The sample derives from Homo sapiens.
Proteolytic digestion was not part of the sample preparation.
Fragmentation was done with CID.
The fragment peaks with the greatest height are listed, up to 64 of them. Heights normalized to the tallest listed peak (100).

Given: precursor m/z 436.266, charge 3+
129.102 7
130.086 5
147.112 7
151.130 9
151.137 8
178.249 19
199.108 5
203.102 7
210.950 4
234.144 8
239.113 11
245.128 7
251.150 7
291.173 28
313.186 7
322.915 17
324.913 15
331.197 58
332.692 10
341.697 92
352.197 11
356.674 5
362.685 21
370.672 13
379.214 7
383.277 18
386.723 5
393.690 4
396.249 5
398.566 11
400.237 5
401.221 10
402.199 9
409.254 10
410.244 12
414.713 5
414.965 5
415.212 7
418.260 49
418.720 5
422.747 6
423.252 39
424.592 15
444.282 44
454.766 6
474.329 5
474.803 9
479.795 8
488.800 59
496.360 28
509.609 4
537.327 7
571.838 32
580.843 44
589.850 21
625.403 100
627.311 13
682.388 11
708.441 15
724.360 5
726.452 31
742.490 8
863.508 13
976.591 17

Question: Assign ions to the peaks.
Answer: y1 +K (147.112), y2 +S (234.144), y3 +P (331.197), y4 +L (444.282), y5^2 +H (291.173), y6 +T (682.388), y6^2 (341.697), b3 +RLL (383.277), b4 +L (496.360), b5 +E (625.403), b6 +T (726.452), b7 +H (863.508), b8 +L (976.591), b8^2 (488.800), b9^2 +P (537.327), b10^2 +S (580.843), y1-18 (129.102), y1-17 (130.086), y3-18 (313.186), y6-18^2 (332.692), b6-18 (708.441), b7-18^2 (423.252), b8-18^2 (479.795), b10-18^2 (571.838), int(TH) (239.113), int(HL) (251.150), int(THL) (352.197)

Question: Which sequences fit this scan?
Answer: RLLLETHLPSK, 0.99

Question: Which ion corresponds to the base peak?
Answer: The signal at m/z 625.403 is annotated b5: the first 5 residues (RLLLE), charge 1+.

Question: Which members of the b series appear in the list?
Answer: b3, b4, b5, b6, b7, b8, b9 and b10.

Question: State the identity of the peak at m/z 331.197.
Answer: What appears at m/z 331.197 is y3, namely the last 3 residues (PSK), charge 1+.